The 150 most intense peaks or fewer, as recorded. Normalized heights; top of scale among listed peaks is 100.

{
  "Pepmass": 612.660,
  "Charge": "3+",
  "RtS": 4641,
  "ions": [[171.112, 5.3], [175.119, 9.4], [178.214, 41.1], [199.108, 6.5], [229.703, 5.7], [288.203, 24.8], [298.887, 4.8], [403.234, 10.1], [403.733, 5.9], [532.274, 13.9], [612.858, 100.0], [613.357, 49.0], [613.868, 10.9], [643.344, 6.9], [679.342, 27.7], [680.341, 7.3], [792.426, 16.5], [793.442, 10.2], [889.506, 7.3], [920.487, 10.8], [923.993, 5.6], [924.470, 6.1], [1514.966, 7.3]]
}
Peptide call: TPALK(gg)YQQLFEDIR
Probability correct: 0.99
Modifications: a diglycine remnant of ubiquitin on K5
Monoisotopic mass: 1834.9577 Da
Explained intensity: 34%
Backbone bonds with an ion: 8 of 13
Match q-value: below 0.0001
Protein's organism: Homo sapiens
Order not fixed by the main ion series: T1-P2, A3-Q7
Identified fragments:
y5+: 679.342
y2+: 288.203
y6+: 792.426
y4+: 532.274
y7+: 920.487
y3+: 403.234
y1+: 175.119
y5+ M+1: 680.341
b2+: 199.108
a2+: 171.112

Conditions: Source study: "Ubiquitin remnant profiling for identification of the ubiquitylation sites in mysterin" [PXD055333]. Sample from Homo sapiens. The sample: strain: HEK293T; material: cells; genotype: mysterin wild type overexpression; extract: K-ε-GG ubiquitin remnant peptide enrichment. The protease used was trypsin. Acquisition: HCD on Orbitrap Fusion Lumos.